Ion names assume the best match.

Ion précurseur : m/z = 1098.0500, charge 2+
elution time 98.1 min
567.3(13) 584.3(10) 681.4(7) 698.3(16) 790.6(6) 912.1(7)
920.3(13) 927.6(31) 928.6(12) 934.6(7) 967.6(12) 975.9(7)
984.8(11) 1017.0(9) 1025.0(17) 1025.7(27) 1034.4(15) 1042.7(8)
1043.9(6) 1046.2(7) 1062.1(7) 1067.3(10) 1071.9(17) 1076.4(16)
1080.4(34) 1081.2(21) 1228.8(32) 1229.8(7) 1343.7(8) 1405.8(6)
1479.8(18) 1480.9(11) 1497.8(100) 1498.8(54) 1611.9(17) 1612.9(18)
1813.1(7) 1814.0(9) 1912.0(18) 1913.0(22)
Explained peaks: 790.6 -> y6; 927.6 -> y7 +H; 1042.7 -> y8 +D; 1228.8 -> y10 +SV; 1343.7 -> y11 +D; 1497.8 -> y13 +PG; 1611.9 -> y14 +N; 920.3 -> y16^2 +NL; 984.8 -> y17^2 +E; 584.3 -> b5; 698.3 -> b6 +N; 967.6 -> b9 +PGD; 1405.8 -> b13; 1813.1 -> b16 +FFL; 1912.0 -> b17 +V; 1025.0 -> b18^2 +H; 1479.8 -> y13-18; 567.3 -> b5-17; 681.4 -> b6-17; 928.6 -> y7 13C; 1229.8 -> y10 13C; 1480.9 -> y13-18 13C; 1498.8 -> y13 13C; 1612.9 -> y14 13C; 1814.0 -> b16 13C; 1913.0 -> b17 13C
Possible sequences:
  NIENLNPGDSVDHFFLVHK | 99%
Chemical formula: C99H147N27O30
Calculated mass: 2194.0807 Da
Mass error: +2.2 ppm
Share of listed intensity explained: 72%
Backbone bonds with an ion: 12 of 18
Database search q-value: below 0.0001
Protein match: Cmp binding factor 1 (NWMN_1734, A0A0H3KHB0)
Position in protein: 3-21
Organism: Staphylococcus aureus
Observed mass: 2194.085 Da
Order taken from the database: N1-I2, N4-L5, P7-G8, S10-V11, F14-L16

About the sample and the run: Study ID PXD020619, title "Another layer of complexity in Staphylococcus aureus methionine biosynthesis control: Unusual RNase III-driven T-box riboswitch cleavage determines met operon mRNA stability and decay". Origin (species): Staphylococcus aureus subsp. aureus str. Newman. Sample conditions: strain: Newman; material: cells; medium: chemically defined medium without methionine; treatment: methionine addition after methionine deprivation; dose: 10 mM methionine; time: 60 min after methionine addition; method: Orbitrap Elite, label-free. Proteins were subjected to digestion with trypsin. Ions fragmented via CID. MS2 resolution: low (0.5 m/z tolerance).